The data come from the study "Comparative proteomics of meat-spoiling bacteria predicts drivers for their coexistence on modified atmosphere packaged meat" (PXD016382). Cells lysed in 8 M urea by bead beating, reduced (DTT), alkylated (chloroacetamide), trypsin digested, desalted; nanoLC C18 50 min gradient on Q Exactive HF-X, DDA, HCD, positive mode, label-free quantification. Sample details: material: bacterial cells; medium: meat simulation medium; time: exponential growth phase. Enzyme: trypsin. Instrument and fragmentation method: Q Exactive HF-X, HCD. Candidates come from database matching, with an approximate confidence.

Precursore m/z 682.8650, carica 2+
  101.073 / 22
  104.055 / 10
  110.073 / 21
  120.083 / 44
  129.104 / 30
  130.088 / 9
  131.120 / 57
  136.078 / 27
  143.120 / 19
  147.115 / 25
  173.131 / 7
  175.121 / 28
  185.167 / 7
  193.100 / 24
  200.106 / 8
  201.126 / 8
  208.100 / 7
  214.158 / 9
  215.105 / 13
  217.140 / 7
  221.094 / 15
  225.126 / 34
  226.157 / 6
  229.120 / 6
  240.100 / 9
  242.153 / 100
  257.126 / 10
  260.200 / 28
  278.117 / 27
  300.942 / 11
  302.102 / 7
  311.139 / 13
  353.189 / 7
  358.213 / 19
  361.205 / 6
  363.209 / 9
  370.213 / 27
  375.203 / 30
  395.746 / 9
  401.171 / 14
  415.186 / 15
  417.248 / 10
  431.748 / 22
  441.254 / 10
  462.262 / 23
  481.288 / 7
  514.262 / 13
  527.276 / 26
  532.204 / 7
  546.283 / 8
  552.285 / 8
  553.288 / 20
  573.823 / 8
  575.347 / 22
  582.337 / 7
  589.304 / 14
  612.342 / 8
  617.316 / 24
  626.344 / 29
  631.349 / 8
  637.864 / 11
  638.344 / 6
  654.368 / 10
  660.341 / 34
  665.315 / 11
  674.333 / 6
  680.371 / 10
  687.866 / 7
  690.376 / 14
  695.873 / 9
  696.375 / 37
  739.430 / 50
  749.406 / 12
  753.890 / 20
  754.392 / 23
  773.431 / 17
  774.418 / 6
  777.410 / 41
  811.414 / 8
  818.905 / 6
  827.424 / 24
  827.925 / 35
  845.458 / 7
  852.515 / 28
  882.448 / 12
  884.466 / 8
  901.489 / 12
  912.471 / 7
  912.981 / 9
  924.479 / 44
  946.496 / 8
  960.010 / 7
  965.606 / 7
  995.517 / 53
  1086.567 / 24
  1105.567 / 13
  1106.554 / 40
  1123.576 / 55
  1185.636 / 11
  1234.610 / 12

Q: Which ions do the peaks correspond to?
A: 101.073 = immonium Q, 120.083 = immonium F, 129.104 = y1-H2O, 130.088 = y1-NH3, 147.115 = y1, 214.158 = a2, 225.126 = b2-NH3, 242.153 = b2, 260.200 = y2, 353.189 = b3-NH3, 370.213 = b3, 441.254 = b4, 462.262 = y4, 553.288 = y10-H2O 2+, 575.347 = y5, 617.316 = y11-H2O 2+, 690.376 = y6, 777.410 = y7, 924.479 = y8, 995.517 = y9, 1105.567 = y10-H2O, 1106.554 = y10-NH3, 1123.576 = y10, 1234.610 = y11-NH3

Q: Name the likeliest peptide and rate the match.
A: LQQAFSDISDIK (99%)
Another precursor seems to contribute: KPDLSAHLVGQQIAGDLER, 3+, precursor 683.05. Ions: 175.121 = y1, 226.157 = b2, 417.248 = y3, 589.304 = y5, 612.342 = b6, 660.341 = y6, 749.406 = b7, 773.431 = y7, 901.489 = y8, 1086.567 = y10, 1185.636 = y11